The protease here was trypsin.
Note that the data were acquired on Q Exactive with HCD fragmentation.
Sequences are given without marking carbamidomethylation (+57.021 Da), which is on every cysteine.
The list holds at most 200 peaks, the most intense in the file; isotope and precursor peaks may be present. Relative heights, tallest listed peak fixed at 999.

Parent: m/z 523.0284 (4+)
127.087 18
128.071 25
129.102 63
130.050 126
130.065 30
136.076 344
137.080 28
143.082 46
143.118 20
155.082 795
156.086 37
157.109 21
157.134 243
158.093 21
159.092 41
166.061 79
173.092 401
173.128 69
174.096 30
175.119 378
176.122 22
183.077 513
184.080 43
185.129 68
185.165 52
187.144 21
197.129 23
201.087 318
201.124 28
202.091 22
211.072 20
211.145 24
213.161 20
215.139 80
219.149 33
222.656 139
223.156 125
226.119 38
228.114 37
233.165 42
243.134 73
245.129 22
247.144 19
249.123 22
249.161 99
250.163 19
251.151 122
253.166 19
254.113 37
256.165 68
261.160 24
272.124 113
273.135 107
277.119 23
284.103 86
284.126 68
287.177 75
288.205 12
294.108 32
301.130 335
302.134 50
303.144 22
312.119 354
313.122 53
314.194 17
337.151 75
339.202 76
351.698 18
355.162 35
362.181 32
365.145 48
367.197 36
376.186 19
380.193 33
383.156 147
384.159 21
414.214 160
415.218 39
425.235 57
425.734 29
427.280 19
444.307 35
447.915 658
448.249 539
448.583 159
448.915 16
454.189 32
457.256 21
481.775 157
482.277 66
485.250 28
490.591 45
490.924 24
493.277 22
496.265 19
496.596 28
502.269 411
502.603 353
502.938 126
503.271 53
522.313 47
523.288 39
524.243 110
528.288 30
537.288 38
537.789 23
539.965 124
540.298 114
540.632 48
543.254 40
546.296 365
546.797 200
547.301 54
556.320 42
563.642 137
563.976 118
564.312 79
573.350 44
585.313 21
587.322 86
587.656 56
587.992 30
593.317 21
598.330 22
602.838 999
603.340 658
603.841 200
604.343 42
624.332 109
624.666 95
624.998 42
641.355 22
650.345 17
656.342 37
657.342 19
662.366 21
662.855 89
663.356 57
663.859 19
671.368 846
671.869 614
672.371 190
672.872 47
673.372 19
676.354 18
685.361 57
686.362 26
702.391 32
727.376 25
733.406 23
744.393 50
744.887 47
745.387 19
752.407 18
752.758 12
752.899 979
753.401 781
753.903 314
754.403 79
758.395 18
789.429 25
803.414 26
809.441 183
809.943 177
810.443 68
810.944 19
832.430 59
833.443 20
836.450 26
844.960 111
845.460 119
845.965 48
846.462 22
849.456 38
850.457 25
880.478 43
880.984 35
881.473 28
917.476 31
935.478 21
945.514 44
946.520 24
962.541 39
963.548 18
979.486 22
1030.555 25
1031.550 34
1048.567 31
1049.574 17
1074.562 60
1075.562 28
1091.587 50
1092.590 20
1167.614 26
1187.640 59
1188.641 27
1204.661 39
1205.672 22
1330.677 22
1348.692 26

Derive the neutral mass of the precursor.
The expression (m/z − 1.00728) × 4 evaluates to 2088.084 Da.

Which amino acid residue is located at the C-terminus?
R (arginine).

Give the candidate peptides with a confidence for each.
{"EAEAAIYHLQ[Deamidated]LFEELRR": "99%"}

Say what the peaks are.
immonium Y at 136.08 | immonium Y isotope at 137.08 | internal AA at 143.08 | y1-H2O at 157.11 | internal AI-CO at 157.13 | y1-NH3 at 158.09 | a2 at 173.09 | a2 isotope at 174.10 | y1 at 175.12 | y1 isotope at 176.12 | b2-H2O at 183.08 | b2-H2O isotope at 184.08 | internal AI at 185.13 | b2 at 201.09 | b2 isotope at 202.09 | internal LQ[Deamidated]-CO at 215.14 | y3++ at 222.66 | internal HL-CO at 223.16 | internal LF-CO at 233.17 | internal LQ[Deamidated] at 243.13 | internal FE-CO at 249.12 | internal HL at 251.15 | internal AEA-H2O at 254.11 | internal AAI at 256.17 | internal LF at 261.16 | internal AEA at 272.12 | internal YH-CO at 273.14 | internal FE at 277.12 | y4++ at 287.18 | internal YH at 301.13 | internal YH isotope at 302.13 | b3-H2O at 312.12 | b3-H2O isotope at 313.12 | y2-NH3 at 314.19 | y5++ at 351.70 | internal HLQ[Deamidated] at 380.19 | b4-H2O at 383.16 | b4-H2O isotope at 384.16 | internal IYH at 414.21 | internal IYH isotope at 415.22 | y6++ at 425.24 | y6++ isotope at 425.73 | y3-NH3 at 427.28 | y3 at 444.31 | y10+++ at 447.92 | y10+++ isotope at 448.25 | y10+++ 2nd isotope at 448.58 | y10+++ 3rd isotope at 448.92 | b5-H2O at 454.19 | y7++ at 481.78 | y7++ isotope at 482.28 | internal AIYH at 485.25 | internal HLQ[Deamidated]L at 493.28 | y11+++ at 502.27 | y11+++ isotope at 502.60 | y11+++ 2nd isotope at 502.94 | y11+++ 3rd isotope at 503.27 | y8-H2O++ at 537.29 | y8-H2O++ isotope at 537.79 | y12+++ at 539.97 | y12+++ isotope at 540.30 | y12+++ 2nd isotope at 540.63 | internal YHLQ[Deamidated] at 543.25 | y8++ at 546.30 | y8++ isotope at 546.80 | y8++ 2nd isotope at 547.30 | y4-NH3 at 556.32 | y13+++ at 563.64 | y13+++ isotope at 563.98 | y13+++ 2nd isotope at 564.31 | y4 at 573.35 | y14+++ at 587.32 | y14+++ isotope at 587.66 | y14+++ 2nd isotope at 587.99 | y9++ at 602.84 | y9++ isotope at 603.34 | y9++ 2nd isotope at 603.84 | y9++ 3rd isotope at 604.34 | y10-H2O++ at 662.37 | y10-NH3++ at 662.86 | y10-NH3++ isotope at 663.36 | y10-NH3++ 2nd isotope at 663.86 | y10++ at 671.37 | y10++ isotope at 671.87 | y10++ 2nd isotope at 672.37 | y10++ 3rd isotope at 672.87 | y5-NH3 at 685.36 | y5-NH3 isotope at 686.36 | y5 at 702.39 | y11-NH3++ at 744.39 | y11++ at 752.90 | y11++ isotope at 753.40 | y11++ 2nd isotope at 753.90 | y11++ 3rd isotope at 754.40 | y12++ at 809.44 | y12++ isotope at 809.94 | y12++ 2nd isotope at 810.44 | y12++ 3rd isotope at 810.94 | y6-NH3 at 832.43 | y13-NH3++ at 836.45 | y13++ at 844.96 | y13++ isotope at 845.46 | y13++ 2nd isotope at 845.97 | y13++ 3rd isotope at 846.46 | y6 at 849.46 | y6 isotope at 850.46 | y14++ at 880.48 | y14++ isotope at 880.98 | y7-NH3 at 945.51 | y7-NH3 isotope at 946.52 | y7 at 962.54 | y7 isotope at 963.55 | y8-NH3 at 1074.56 | y8-NH3 isotope at 1075.56 | y8 at 1091.59 | y8 isotope at 1092.59 | y9-NH3 at 1187.64 | y9-NH3 isotope at 1188.64 | y9 at 1204.66 | y9 isotope at 1205.67

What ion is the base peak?
What appears at m/z 602.838 is y9++, namely the last 9 residues (LQLFEELRR), charge 2+.

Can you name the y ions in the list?
y1, y3, y4, y5, y6, y7, y8, y9, y10, y11, y12, y13 and y14.

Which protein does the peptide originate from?
Pyruvate kinase PKM (PKM, P14618), residues 384 to 400.

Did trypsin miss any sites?
Uncut after R16; total 1.